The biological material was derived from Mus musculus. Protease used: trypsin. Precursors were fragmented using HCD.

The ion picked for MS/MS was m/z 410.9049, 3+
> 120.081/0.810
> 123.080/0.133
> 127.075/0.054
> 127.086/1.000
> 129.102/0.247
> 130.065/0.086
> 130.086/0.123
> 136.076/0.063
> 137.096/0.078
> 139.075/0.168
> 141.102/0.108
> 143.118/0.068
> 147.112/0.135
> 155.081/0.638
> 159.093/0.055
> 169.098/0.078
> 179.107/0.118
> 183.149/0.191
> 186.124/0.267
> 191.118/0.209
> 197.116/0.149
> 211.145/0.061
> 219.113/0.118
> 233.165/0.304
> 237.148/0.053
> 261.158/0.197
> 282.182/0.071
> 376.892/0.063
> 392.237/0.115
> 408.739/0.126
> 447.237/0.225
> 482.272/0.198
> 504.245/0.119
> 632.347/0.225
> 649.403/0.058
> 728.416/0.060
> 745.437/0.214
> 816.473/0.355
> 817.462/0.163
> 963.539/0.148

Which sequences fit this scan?
GPIFALK[Carbamidomethyl]WNK
Certainty: fairly confident, 90%
Other contenders: none

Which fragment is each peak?
127.09 a2; 120.08 F immonium; 155.08 b2; 816.47 y6; 129.10 y1-H2O; 632.35 y4; 447.24 y3; 745.44 y5; 191.12 internal FA-CO; 482.27 y7^2; 261.16 y2; 183.15 internal PI-CO; 963.54 y7; 147.11 y1; 408.74 y6^2; 130.09 y1-NH3; 219.11 internal FA; 211.15 internal PI; 728.42 y5-NH3; 159.09 W immonium

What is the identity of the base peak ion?
Peak m/z 127.086 -> a2: the first 2 residues (GP), charge 1+, minus CO.

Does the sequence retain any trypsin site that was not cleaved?
Zero missed sites.